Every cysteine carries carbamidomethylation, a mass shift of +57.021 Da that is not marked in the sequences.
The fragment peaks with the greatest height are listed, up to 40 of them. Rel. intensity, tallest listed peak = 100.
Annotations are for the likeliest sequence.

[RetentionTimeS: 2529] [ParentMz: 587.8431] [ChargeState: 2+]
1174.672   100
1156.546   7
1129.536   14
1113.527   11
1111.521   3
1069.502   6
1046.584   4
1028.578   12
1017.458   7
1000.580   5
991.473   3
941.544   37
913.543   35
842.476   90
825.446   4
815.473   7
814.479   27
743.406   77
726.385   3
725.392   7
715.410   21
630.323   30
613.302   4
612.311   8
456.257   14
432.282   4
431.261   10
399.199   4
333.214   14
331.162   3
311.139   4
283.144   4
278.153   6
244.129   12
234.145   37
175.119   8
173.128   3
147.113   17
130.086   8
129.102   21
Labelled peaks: y1-H2O+ (129.102), y1-NH3+ (130.086), y1+ (147.113), y2+ (234.145), y3+ (333.214), y4+ (432.282), b4+ (456.257), b6-H2O+ (612.311), b6+ (630.323), a7+ (715.410), b7-H2O+ (725.392), b7-NH3+ (726.385), b7+ (743.406), a8+ (814.479), b8-NH3+ (825.446), b8+ (842.476), a9+ (913.543), b9+ (941.544), a10+ (1000.580), b10+ (1028.578)
Proposed sequence: RIADSSIVVSK [almost certain, 99%]
Molecular formula: C50H91N15O17
Theoretical neutral mass: 1173.6717 Da
Error: -0.1 ppm
Protein: Uncharacterized protein (g.19902, A0A1B6FVL1)
Position in protein: 198-208
Observed mass: 1173.672 Da

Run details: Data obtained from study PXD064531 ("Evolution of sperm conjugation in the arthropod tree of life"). Digestion of the proteins employed trypsin. Data acquired on Orbitrap Fusion Lumos.